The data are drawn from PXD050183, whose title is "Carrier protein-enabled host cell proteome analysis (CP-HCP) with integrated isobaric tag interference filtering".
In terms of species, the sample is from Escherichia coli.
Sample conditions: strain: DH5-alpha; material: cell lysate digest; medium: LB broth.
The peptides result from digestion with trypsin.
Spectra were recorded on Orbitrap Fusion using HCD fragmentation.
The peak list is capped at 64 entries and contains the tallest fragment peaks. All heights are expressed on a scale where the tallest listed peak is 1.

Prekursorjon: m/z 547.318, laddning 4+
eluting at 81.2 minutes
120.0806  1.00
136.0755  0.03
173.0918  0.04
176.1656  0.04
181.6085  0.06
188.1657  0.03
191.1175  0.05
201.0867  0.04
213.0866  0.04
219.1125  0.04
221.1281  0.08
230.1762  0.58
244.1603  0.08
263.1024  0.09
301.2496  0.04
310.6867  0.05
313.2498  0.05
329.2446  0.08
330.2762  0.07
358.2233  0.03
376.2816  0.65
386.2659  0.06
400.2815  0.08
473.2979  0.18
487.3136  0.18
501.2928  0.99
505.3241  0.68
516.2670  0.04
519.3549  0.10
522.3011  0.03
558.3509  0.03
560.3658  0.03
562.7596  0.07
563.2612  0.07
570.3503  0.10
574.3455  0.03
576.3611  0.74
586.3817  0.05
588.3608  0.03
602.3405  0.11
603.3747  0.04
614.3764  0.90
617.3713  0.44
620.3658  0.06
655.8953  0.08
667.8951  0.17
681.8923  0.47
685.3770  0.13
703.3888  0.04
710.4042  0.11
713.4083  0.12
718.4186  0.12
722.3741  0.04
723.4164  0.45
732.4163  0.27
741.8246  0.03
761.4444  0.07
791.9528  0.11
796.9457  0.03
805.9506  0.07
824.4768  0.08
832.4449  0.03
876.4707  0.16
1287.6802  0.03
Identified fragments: y1 +K(+229.16) (376.2816) | y2 +E (505.3241) | y3 +A (576.3611) | y5 +TF (824.4768) | y7 2+ +K(+229.16)E (655.8953) | y8 2+ +D (713.4083) | b1 +(+229.16)-V (329.2446) | b2 +G (386.2659) | b3 +D (501.2928) | b4 +L (614.3764) | b5 +F (761.4444) | b6 +D (876.4707) | b7 2+ +K(+229.16) (617.3713) | b8 2+ +E (681.8923) | b9 2+ +T (732.4163) | b10 2+ +F (805.9506) | y2-H2O (487.3136) | y2-H2O 2+ (244.1603) | y3-H2O (558.3509) | b10-H2O 2+ (796.9457) | a1 (301.2496) | a3 (473.2979) | a4 (586.3817) | internal AE-CO (173.0918) | internal FA-CO (191.1175) | internal AE (201.0867) | internal FA (219.1125) | internal FD (263.1024) | internal K(+229.16)ET-H2O (570.3503) | internal K(+229.16)ET (588.3608) | internal DK(+229.16)E (602.3405) | internal FDK(+229.16) (620.3658) | internal DK(+229.16)ET (703.3888) | imm. F (120.0806)
Assignment: (+229.16)-VGDLFDK(+229.16)ETFAEK(+229.16) - very high, 99%
PTMs: a TMT 6/10/11-plex tag on the N-terminus, a TMT 6/10/11-plex tag on K7 and a TMT 6/10/11-plex tag on K13; Theoretical neutral mass: 2185.2239 Da; Backbone bonds with an ion: 12 of 12; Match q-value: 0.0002; Source protein: Adenylosuccinate synthetase (purA, P0A7D6); Precursor neutral mass: 2185.243 Da; Stretches of unproven order: none